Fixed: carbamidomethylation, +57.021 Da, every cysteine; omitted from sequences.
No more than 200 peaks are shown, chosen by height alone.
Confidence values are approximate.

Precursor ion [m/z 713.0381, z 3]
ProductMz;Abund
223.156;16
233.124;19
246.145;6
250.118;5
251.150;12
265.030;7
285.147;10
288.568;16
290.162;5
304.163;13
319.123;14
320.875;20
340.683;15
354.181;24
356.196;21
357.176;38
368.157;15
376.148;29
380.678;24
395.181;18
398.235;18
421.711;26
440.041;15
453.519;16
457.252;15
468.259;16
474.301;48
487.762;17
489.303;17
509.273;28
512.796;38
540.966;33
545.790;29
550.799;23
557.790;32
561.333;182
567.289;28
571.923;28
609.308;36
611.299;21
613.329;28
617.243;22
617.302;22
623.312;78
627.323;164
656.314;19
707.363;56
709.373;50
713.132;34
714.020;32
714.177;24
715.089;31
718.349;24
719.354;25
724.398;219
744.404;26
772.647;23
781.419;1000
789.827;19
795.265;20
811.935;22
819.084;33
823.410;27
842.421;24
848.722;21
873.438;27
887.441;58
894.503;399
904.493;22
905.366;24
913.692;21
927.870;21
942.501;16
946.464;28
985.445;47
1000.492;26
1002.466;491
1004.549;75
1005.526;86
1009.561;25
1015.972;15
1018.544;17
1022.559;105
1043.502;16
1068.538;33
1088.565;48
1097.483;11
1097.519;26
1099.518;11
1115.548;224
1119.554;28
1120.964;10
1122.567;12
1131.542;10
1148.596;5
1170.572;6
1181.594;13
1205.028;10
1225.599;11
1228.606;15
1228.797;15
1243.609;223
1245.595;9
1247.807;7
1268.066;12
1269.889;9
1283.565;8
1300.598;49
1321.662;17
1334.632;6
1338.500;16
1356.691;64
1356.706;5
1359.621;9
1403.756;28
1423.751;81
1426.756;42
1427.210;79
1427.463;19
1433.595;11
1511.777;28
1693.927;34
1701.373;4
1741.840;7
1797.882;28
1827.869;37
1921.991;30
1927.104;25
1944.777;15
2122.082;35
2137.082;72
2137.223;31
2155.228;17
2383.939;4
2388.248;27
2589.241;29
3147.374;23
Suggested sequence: QFHITPYDIQIGYSVLSR (confidence 98%)
Mods: none | Formula: C99H149N25O28 | Error: -3.7 ppm | Backbone bonds with an ion: 9 of 17 | Organism: Mus musculus | Precursor neutral mass: 2136.092 Da | Order taken from the database: Q1-T5, P6-Y7, V15-R18
Annotated peaks: 474.301 y4, 561.333 y5, 724.398 y6, 781.419 y7, 894.503 y8, 1022.559 y9, 627.323 b5, 887.441 b7, 1002.466 b8, 1115.548 b9, 1243.609 b10, 1356.691 b11, 707.363 b12^2+, 1004.549 y9-H2O, 1005.526 y9-NH3, 395.181 b3-H2O, 609.308 b5-H2O, 354.181 b6-NH3^2+, 985.445 b8-NH3, 1225.599 b10-H2O, 823.410 b14-H2O^2+, 223.156 int. HI-CO, 251.150 int. HI, 357.176 int. DIQ, 376.148 int. PYD

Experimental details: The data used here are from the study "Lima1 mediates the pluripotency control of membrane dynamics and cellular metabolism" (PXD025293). The origin of the sample is Mus musculus. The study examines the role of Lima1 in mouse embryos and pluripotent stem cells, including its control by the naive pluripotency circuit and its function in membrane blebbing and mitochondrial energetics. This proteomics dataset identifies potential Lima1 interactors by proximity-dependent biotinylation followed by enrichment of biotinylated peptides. The sample: treatment: proximity-dependent biotinylation of Lima1 interactors; extract: anti-biotin antibody enrichment of biotinylated peptides. Peptides were generated by digestion with trypsin. Measurements were performed with timsTOF Pro as the instrument. Charge deconvolution was applied to those fragments whose charge was readable.